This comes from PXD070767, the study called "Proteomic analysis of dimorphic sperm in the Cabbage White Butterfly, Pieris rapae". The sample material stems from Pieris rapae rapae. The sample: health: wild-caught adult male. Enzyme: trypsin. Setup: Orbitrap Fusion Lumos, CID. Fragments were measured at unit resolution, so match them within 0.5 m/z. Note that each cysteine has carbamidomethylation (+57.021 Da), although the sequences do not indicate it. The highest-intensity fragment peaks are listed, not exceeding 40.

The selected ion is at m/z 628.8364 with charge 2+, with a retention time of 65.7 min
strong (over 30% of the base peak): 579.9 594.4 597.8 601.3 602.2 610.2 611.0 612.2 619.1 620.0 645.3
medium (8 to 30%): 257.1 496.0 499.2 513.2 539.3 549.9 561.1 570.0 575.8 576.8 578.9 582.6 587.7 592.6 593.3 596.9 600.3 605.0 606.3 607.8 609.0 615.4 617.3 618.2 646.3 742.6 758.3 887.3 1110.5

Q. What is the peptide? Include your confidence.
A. GAQLELPQCLK
Assignment confidence: 99%

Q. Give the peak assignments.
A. 645.3: y5, 758.3: y6, 887.3: y7, 600.3: y10^2, 257.1: b3, 499.2: b5, 1110.5: b10, 646.3: y5 isotope

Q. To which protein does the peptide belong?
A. 3-hydroxyisobutyryl-CoA hydrolase, mitochondrial (PIBRA_LOCUS9881, A0A9P0TRD4, Pieris brassicae), residues 273 to 283 (other genes whose proteins hold it: 1).

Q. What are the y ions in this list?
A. y5, y6, y7 and y10.

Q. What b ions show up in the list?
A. b3, b5 and b10.

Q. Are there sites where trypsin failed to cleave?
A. Missed sites: 0.